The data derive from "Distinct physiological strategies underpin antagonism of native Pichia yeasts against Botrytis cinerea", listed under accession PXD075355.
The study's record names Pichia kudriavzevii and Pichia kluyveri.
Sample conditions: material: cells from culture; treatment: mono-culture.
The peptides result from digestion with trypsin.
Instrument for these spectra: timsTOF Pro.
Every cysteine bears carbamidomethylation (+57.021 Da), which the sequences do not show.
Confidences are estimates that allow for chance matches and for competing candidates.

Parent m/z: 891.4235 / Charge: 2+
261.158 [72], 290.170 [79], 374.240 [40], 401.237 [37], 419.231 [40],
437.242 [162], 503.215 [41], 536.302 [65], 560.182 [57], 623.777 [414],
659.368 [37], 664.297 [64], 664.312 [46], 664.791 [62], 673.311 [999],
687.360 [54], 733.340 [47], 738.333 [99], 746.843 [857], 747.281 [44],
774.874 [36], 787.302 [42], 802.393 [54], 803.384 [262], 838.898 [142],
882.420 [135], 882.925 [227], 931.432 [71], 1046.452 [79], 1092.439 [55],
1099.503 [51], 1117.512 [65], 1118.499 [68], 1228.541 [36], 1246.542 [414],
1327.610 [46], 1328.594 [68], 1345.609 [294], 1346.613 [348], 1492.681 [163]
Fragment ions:
mz,ion
290.170,y3+ +IAS
437.242,y4+ +F
536.302,y5+ +V
401.237,b4+
687.360,b7+ +GTQ
802.393,b8+ +D
931.432,b9+ +E
1046.452,b10+ +D
1117.512,b11+ +A
1246.542,b12+ +E
1345.609,b13+ +V
1492.681,b14+ +F
419.231,y4-H2O+
1099.503,b11-H2O+
1228.541,b12-H2O+
1327.610,b13-H2O+
1328.594,b13-NH3+
659.368,a7+
882.420,parent-H2O++
882.925,parent-NH3++
1346.613,b13+ 13C
Candidate: ISVTGTQDEDAEVFIAS
Probability: 99%
Could also be: none
Modifications: none
Monoisotopic mass: 1780.8367 Da
Precursor error: -2.4 ppm
Order not shown by the fragments: I1-T4, G5-Q7, I15-S17